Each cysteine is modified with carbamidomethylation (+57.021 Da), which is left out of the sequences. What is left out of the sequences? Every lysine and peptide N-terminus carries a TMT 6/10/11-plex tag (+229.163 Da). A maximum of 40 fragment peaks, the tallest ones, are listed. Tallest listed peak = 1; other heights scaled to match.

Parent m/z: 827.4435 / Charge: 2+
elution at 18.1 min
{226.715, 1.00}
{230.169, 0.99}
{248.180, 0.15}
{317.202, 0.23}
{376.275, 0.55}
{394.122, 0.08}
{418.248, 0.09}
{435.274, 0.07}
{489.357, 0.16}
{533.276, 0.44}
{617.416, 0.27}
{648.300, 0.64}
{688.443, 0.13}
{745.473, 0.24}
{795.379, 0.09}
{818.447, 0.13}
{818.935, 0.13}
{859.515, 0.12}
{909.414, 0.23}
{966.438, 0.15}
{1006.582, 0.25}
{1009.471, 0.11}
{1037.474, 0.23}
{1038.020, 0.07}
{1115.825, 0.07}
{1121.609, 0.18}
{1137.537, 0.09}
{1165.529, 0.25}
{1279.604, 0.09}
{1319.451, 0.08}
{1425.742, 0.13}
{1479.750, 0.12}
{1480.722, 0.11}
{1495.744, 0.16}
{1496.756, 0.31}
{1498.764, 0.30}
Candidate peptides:
#1 STDDFNGAQLK (secure, 99%)
Precursor error: -3.1 ppm | Backbone bonds with an ion: 10 of 10 | Precursor neutral mass: 1652.872 Da | Order not fixed by the main ion series: none
Fragment assignments: 230.169 is whole tag, 648.300 is b4, 376.275 is y1, 533.276 is b3, 617.416 is y3, 1165.529 is b9, 1006.582 is y7, 745.473 is y5, 909.414 is b6, 317.202 is b1, 1037.474 is b8, 1121.609 is y8, 489.357 is y2, 966.438 is b7, 818.447 is precursor-H2O^2, 818.935 is precursor-NH3^2, 859.515 is y6, 1009.471 is a8, 1137.537 is a9, 795.379 is b5, 418.248 is b2

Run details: Sampled organism(s): Arabidopsis thaliana. Conditions of this sample: material: whole seedlings. Protease for the digest: trypsin. Fragment spectra were generated by HCD and measured on Q Exactive.